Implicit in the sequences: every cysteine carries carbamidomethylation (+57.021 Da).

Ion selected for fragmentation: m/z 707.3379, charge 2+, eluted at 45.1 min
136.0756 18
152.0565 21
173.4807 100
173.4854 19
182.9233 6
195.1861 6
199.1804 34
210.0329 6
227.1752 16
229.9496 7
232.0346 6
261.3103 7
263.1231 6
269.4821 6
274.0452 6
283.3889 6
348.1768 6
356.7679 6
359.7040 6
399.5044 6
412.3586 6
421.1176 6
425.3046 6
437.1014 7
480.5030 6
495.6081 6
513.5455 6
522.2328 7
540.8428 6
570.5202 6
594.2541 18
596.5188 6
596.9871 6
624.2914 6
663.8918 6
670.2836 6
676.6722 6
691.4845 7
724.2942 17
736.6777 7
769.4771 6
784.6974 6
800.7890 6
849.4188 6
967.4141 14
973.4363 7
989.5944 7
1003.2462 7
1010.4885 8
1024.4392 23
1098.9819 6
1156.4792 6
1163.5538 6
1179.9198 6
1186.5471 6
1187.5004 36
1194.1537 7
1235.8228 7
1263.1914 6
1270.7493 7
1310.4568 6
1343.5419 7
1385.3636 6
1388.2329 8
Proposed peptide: IIYGGSVSDTNCK
Assignment confidence: 90%
Mods: only the fixed ones
Chemical formula: C59H96N16O22S
Error: +0.5 ppm
Intensity explained: 28%
Protein match: Chloroplast triosephosphate isomerase (TIM, Q5S7Y5)
Species: Chlamydomonas reinhardtii
Residues whose order the peaks leave open: G5-V7, S8-D9, T10-K13
Peak labels:
- y_4+, 522.2328
- y_6+, 724.2942
- y_9+, 967.4141
- y_10+, 1024.4392
- y_11+, 1187.5004
- y_11++, 594.2541
- b_2+, 227.1752
- a_2+, 199.1804
- immonium Y, 136.0756

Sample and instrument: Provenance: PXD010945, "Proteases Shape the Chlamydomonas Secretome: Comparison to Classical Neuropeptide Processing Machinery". Biological source: Chlamydomonas reinhardtii. Experimental condition: material: soluble secretome of mating gametes; extract: SDS-PAGE gel slice, tryptic digest. The digest was prepared with trypsin. The measurements used Orbitrap Fusion as the mass spectrometer and HCD for fragmentation.